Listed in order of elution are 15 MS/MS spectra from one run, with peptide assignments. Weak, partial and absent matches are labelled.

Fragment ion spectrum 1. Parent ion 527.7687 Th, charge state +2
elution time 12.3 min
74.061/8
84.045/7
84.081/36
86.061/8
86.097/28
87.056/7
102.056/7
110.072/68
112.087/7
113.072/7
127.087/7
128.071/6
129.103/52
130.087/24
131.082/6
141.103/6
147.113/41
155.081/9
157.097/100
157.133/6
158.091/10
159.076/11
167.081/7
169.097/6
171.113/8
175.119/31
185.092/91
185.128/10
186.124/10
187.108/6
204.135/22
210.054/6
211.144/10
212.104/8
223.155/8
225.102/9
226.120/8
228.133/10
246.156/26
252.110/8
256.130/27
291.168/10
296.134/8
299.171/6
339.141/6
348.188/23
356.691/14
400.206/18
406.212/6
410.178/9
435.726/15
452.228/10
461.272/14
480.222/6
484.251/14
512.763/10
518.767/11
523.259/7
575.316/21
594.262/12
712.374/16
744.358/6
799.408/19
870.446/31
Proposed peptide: [Delta:H(2)C(2)]-SAASHNIGSGK (85%)
Error: +2.4 ppm
Fragment assignments:
84.081 → Imm-K-NH3
86.061 → a(1)
86.097 → Imm-L/I
87.056 → Imm-N
110.072 → Imm-H
129.103 → y(1)-H2O
130.087 → y(1)-NH3
131.082 → int. AS-CO
147.113 → y(1)
157.097 → a(2)
159.076 → int. AS
167.081 → b(2)-H2O
171.113 → int. IG
185.092 → b(2)
186.124 → y(2)-H2O
187.108 → y(2)-NH3
204.135 → y(2)
228.133 → a(3)
252.110 → int. HN
256.130 → b(3)
291.168 → y(3)
296.134 → int. ASH
339.141 → int. SHN
348.188 → y(4)
356.691 → y(7)++
400.206 → y(8)++
410.178 → int. ASHN
435.726 → y(9)++
452.228 → a(5)
461.272 → y(5)
480.222 → b(5)
518.767 → precursor-H2O++
575.316 → y(6)
594.262 → b(6)
712.374 → y(7)
799.408 → y(8)
870.446 → y(9)

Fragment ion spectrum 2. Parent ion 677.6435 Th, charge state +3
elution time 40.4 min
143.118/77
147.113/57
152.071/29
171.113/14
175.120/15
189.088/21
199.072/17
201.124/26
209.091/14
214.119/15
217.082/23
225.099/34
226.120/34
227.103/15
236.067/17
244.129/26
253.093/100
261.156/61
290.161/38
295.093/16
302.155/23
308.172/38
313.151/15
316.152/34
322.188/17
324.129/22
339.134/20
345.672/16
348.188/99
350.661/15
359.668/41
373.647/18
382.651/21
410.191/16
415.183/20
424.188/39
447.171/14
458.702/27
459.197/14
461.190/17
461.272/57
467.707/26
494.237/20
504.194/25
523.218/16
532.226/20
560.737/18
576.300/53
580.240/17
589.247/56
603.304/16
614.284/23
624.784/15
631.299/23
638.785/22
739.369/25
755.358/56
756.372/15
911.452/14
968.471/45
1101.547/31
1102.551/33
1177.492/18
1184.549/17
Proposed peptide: not identified

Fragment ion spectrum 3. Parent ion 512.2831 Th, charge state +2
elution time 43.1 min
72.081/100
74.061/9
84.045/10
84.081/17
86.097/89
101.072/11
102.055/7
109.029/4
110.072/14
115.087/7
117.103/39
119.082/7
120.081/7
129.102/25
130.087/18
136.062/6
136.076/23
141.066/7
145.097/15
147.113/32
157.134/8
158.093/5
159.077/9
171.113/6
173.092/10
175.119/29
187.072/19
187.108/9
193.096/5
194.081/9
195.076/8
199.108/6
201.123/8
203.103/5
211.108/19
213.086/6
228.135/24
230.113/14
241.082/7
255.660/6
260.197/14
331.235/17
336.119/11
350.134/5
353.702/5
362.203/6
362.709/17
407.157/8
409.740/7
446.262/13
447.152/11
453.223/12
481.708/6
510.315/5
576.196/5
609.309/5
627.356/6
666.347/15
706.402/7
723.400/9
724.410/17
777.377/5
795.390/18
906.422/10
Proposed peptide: unknown

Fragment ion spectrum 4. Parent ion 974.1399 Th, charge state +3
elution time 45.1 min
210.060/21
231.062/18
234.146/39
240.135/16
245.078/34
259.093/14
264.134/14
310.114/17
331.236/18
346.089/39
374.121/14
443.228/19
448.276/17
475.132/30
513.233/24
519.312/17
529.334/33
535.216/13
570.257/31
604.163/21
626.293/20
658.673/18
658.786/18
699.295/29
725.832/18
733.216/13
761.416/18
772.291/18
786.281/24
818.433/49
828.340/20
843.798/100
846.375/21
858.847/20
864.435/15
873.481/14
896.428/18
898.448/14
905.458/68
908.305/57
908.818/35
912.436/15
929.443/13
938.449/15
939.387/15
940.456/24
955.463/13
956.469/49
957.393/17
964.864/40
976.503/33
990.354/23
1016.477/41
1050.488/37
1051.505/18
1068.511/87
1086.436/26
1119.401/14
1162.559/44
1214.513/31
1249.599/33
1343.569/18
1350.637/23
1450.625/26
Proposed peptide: AASNVAASHSTAPTTTTTSGEASGGGQATISK picked at isotope +1 (90%)
Molecular formula: C117H195N37O50
Fragment assignments:
234.146 → y(2)
443.228 → b(5)
448.276 → y(4)
519.312 → y(5)
761.416 → y(8)
818.433 → y(9)
896.428 → b(10)
905.458 → y(10)
976.503 → y(11)
1050.488 → b(12)-H2O
1051.505 → b(23)++
1068.511 → b(12)
1162.559 → y(13)
1249.599 → y(14)
1350.637 → y(15)

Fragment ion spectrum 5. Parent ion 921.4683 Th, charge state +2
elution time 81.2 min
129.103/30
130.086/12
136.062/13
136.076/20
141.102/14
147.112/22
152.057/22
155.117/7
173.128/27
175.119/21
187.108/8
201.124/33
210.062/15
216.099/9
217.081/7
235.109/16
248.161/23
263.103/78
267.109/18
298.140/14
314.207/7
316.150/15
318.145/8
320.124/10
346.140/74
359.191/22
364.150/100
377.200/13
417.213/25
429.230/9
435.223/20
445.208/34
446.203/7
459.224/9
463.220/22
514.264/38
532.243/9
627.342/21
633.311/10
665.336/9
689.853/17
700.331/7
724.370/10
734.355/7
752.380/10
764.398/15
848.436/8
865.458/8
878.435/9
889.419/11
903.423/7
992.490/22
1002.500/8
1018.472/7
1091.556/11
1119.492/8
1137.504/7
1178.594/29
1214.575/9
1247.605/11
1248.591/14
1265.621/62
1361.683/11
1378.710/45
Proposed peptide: FDTVLSSVNNHLHETK picked at isotope +1 (99%)
Molecular formula: C80H125N23O27
Fragment assignments:
129.103 → y(1)-H2O
130.086 → y(1)-NH3
147.112 → y(1)
173.128 → int. TV-CO
187.108 → int. SV
201.124 → int. TV
217.081 → int. DT
235.109 → a(2)
248.161 → y(2)
263.103 → b(2)
267.109 → int. HE
298.140 → int. DTV-H2O
314.207 → int. TVL
316.150 → int. DTV
346.140 → b(3)-H2O
359.191 → y(3)-H2O
364.150 → b(3)
377.200 → y(3)
429.230 → int. DTVL
435.223 → a(4)
445.208 → b(4)-H2O
463.220 → b(4)
514.264 → y(4)
627.342 → y(5)
633.311 → y(11)++
689.853 → y(12)++
764.398 → y(6)
878.435 → y(7)
992.490 → y(8)
1091.556 → y(9)
1178.594 → y(10)
1214.575 → b(11)
1247.605 → y(11)-H2O
1248.591 → y(11)-NH3
1265.621 → y(11)
1361.683 → y(12)-NH3
1378.710 → y(12)

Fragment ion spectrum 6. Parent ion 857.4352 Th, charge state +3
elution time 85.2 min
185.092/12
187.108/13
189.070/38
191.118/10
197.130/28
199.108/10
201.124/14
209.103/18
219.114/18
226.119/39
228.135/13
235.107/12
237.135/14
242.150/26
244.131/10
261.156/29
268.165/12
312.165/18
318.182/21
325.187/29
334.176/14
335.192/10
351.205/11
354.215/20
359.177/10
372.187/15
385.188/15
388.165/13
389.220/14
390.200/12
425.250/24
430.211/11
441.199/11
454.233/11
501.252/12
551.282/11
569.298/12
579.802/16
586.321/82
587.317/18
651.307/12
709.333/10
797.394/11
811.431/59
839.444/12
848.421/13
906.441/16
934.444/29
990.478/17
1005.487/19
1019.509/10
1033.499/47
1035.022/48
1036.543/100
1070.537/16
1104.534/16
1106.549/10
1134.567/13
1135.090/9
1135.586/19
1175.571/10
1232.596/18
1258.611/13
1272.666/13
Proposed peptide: GMLGAAPVQESQQHVPQPQPVENK picked at isotope +1 (90%)
Molecular formula: C110H177N33O36S
Fragment assignments:
189.070 → b(2)
242.150 → int. LGA
244.131 → y(2)-NH3
261.156 → y(2)
268.165 → int. APV
325.187 → int. PVQ
359.177 → b(4)
372.187 → y(3)-H2O
390.200 → y(3)
430.211 → b(5)
454.233 → int. PVQE
501.252 → b(6)
551.282 → int. PQPVE
569.298 → y(5)-NH3
586.321 → y(5)
709.333 → b(14)-NH3++
811.431 → y(7)
1019.509 → y(9)-NH3
1035.022 → y(18)++
1036.543 → y(9)
1070.537 → y(19)++
1134.567 → y(21)++
1272.666 → y(11)

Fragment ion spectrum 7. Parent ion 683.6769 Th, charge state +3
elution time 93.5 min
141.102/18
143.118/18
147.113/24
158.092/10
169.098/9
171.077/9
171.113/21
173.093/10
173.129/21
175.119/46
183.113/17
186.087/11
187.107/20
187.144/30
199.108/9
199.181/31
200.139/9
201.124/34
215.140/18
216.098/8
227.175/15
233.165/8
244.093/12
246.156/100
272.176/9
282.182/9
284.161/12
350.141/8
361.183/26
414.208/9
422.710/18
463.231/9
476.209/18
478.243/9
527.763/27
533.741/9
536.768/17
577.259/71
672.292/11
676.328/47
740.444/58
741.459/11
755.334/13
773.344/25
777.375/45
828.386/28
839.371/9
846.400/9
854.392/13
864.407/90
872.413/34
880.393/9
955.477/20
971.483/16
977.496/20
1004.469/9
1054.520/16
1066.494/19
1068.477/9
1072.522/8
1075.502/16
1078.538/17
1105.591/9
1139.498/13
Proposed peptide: AGNENK[Carboxymethyl]TVVTLSTVTDDAR (65%)
Fragment assignments:
158.092 → y(1)-NH3
173.129 → int. TV-CO
175.119 → y(1)
183.113 → int. TV-H2O
187.144 → int. TL-CO
201.124 → int. TV
215.140 → int. TL
216.098 → int. NE-CO
244.093 → int. NE
246.156 → y(2)
361.183 → y(3)
476.209 → y(4)
527.763 → b(10)-H2O++
536.768 → b(10)++
577.259 → y(5)
672.292 → b(6)
676.328 → y(6)
755.334 → b(7)-H2O
773.344 → b(7)
777.375 → y(7)
846.400 → y(8)-H2O
864.407 → y(8)
872.413 → b(8)
971.483 → b(9)
977.496 → y(9)
1054.520 → b(10)-H2O
1072.522 → b(10)
1078.538 → y(10)

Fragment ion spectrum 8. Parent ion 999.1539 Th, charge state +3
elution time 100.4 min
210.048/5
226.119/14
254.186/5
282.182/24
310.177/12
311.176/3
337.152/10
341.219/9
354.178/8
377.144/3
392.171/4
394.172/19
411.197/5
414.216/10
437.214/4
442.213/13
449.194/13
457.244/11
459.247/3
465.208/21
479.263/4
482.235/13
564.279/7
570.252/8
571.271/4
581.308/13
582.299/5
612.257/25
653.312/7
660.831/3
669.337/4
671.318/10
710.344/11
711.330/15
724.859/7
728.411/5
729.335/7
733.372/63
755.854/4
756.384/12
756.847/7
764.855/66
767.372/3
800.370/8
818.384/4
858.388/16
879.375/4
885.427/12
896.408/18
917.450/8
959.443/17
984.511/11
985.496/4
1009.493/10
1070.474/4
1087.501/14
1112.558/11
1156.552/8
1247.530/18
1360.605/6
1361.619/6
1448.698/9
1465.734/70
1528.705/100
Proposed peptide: GEPLDEDEVKAMYKGKPPIEGGEVDYK picked at isotope +2 (60%)
Fragment assignments:
310.177 → y(2)
653.312 → y(5)
710.344 → y(6)
767.372 → y(7)
879.375 → y(8)-NH3
896.408 → y(8)
1009.493 → y(9)

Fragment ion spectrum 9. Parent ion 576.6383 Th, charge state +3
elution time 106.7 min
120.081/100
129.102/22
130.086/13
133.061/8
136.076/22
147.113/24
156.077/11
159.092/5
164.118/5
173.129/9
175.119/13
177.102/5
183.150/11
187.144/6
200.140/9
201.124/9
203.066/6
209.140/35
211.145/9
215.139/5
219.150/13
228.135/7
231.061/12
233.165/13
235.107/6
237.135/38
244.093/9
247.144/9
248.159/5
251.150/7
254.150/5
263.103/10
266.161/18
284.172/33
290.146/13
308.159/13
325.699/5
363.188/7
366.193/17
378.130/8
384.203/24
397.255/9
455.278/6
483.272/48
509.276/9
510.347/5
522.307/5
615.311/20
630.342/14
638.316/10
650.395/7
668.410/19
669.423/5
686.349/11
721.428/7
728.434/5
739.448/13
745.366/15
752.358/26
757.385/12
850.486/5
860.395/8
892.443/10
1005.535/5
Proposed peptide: HVFVFDDQAGTLLHK picked at isotope +1 (99%)
Molecular formula: C80H119N21O22
Fragment assignments:
120.081 → Imm-F
129.102 → y(1)-H2O
130.086 → y(1)-NH3
147.113 → y(1)
187.144 → int. TL-CO
203.066 → int. DD-CO
209.140 → a(2)
215.139 → int. TL
219.150 → int. VF-CO
231.061 → int. DD
235.107 → int. FD-CO
237.135 → b(2)
244.093 → int. DQ
247.144 → int. VF
251.150 → int. LH
263.103 → int. FD
266.161 → y(2)-H2O
284.172 → y(2)
366.193 → b(3)-H2O
378.130 → int. FDD
384.203 → b(3)
397.255 → y(3)
455.278 → a(4)
483.272 → b(4)
630.342 → b(5)
650.395 → y(6)-H2O
668.410 → y(6)
739.448 → y(7)
745.366 → b(6)
850.486 → y(8)-NH3
860.395 → b(7)

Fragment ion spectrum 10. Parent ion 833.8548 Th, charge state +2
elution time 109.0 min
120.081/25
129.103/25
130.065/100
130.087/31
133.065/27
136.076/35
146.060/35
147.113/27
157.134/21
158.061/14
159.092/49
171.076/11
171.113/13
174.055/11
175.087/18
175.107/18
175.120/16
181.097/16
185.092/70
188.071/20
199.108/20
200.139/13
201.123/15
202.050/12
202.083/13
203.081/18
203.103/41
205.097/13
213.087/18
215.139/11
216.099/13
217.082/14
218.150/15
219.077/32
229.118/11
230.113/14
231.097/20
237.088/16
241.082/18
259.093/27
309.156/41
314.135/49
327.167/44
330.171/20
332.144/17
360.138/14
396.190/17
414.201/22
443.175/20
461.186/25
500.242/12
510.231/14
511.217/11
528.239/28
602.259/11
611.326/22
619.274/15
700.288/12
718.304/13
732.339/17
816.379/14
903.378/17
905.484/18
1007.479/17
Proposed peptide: none found

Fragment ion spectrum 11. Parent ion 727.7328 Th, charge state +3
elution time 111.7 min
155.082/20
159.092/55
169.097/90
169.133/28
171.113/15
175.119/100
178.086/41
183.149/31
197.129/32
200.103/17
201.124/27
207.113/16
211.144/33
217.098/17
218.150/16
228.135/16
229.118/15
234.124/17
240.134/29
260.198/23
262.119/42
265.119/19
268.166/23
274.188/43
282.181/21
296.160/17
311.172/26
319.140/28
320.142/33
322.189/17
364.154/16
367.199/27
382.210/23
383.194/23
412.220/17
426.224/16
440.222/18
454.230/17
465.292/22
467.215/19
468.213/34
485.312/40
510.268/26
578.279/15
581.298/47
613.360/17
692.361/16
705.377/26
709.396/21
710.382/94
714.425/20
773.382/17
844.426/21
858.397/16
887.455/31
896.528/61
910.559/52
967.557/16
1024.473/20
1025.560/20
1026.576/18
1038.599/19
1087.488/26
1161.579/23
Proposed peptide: RQDVVTSTPAVDPVQAVIQR picked at isotope +2 (40%)
Fragment assignments:
175.119 → y(1)
581.298 → b(5)-NH3
714.425 → y(6)
887.455 → b(8)
910.559 → y(8)
1025.560 → y(9)

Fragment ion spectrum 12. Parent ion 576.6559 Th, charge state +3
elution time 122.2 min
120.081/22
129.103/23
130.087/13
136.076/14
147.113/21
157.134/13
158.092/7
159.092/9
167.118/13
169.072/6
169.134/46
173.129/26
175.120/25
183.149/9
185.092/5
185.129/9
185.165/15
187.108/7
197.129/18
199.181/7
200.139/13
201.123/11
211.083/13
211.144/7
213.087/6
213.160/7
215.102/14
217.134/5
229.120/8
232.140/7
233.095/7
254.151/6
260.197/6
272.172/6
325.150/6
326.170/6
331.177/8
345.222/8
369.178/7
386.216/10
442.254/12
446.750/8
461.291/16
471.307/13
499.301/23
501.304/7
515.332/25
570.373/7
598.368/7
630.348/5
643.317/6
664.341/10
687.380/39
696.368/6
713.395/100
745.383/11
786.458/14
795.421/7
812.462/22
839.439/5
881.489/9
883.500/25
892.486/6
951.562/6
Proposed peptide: KKAGAAAVDAIDNLVN[Deamidated]R picked at isotope +1 (35%) / KKAGAAAVDAIDN[Deamidated]LVNR picked at isotope +1 (20%)
Fragment assignments for the leading candidate:
129.103 → b(2)++
158.092 → y(1)-NH3
175.120 → y(1)
442.254 → b(10)++
570.373 → a(7)
598.368 → b(7)
812.462 → b(9)
883.500 → b(10)

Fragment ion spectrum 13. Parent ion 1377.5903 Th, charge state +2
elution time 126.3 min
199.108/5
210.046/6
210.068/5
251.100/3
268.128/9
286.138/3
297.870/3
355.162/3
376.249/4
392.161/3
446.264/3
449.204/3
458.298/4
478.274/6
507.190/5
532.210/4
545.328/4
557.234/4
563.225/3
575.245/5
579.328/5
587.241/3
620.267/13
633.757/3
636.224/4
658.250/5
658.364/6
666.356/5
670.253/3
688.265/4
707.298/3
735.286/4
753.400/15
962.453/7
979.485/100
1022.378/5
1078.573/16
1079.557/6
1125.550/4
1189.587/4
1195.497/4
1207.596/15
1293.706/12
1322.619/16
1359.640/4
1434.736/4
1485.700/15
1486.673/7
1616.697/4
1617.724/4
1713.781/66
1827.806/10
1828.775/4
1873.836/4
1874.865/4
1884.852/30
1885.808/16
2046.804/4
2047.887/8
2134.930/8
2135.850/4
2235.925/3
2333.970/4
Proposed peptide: MDSSPTSYGNPMYDEVPESSTGFVR picked at isotope +1 (99%)
Molecular formula: C117H173N29O44S2
Fragment assignments:
199.108 → int. PT
268.128 → int. SPT-H2O
286.138 → int. SPT
392.161 → int. PMY
449.204 → int. PTSY
478.274 → y(4)
507.190 → int. PMYD
579.328 → y(5)
620.267 → int. PTSYGN
666.356 → y(6)
688.265 → b(7)-H2O
753.400 → y(7)
962.453 → y(9)-NH3
979.485 → y(9)
1022.378 → b(10)-H2O
1078.573 → y(10)
1189.587 → y(11)-H2O
1207.596 → y(11)
1322.619 → y(12)
1485.700 → y(13)
1616.697 → y(14)
1713.781 → y(15)
1827.806 → y(16)
1884.852 → y(17)
2047.887 → y(18)
2134.930 → y(19)

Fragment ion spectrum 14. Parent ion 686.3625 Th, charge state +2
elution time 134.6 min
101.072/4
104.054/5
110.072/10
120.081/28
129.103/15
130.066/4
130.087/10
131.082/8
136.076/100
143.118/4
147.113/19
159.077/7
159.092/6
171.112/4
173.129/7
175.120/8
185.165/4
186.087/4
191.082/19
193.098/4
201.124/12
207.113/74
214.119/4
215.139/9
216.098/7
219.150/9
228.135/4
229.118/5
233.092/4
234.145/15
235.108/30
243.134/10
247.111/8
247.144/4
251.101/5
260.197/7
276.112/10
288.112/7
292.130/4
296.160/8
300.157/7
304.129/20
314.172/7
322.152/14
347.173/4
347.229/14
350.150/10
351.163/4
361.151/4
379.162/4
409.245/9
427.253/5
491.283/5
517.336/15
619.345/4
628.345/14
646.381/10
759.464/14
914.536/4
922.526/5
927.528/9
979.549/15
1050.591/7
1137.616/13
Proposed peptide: AYSAGYLEGLLSK (99%)
Molecular formula: C63H98N14O20 | Error: +1.7 ppm
Fragment assignments:
129.103 → y(1)-H2O
130.087 → y(1)-NH3
131.082 → int. SA-CO
136.076 → Imm-Y
143.118 → int. GL-CO
147.113 → y(1)
159.077 → int. SA
171.112 → int. GL
173.129 → int. LS-CO
201.124 → int. LS
207.113 → a(2)
215.139 → int. LE-CO
216.098 → int. SAG
233.092 → int. YS-H2O
234.145 → y(2)
235.108 → b(2)
243.134 → int. LE
251.101 → int. YS
292.130 → int. AGY
300.157 → int. LEG
304.129 → b(3)-H2O
347.229 → y(3)
379.162 → int. YSAG
517.336 → y(5)
646.381 → y(6)
759.464 → y(7)
922.526 → y(8)
979.549 → y(9)
1050.591 → y(10)
1137.616 → y(11)

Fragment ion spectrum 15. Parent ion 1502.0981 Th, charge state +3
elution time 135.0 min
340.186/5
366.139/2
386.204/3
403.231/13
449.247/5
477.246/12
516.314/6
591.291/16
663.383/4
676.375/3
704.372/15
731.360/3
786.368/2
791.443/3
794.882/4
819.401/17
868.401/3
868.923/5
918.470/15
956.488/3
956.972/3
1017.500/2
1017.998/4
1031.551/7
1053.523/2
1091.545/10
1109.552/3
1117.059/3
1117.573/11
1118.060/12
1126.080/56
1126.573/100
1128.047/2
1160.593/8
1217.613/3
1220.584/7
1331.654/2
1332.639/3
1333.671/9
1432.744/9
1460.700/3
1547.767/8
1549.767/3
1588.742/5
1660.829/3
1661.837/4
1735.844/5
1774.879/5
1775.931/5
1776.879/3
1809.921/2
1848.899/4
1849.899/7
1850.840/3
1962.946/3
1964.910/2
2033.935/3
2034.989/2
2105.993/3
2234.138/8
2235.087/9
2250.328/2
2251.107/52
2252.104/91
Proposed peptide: unidentified

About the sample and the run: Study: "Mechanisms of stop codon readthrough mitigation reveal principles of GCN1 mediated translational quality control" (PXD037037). Species in the dataset: Caenorhabditis elegans and Homo sapiens. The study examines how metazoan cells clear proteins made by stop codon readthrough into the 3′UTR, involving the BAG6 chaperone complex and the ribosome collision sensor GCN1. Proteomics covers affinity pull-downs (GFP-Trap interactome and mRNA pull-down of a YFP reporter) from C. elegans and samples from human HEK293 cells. The protease used was trypsin. Tandem mass spectra were obtained on Q Exactive HF by means of HCD fragmentation.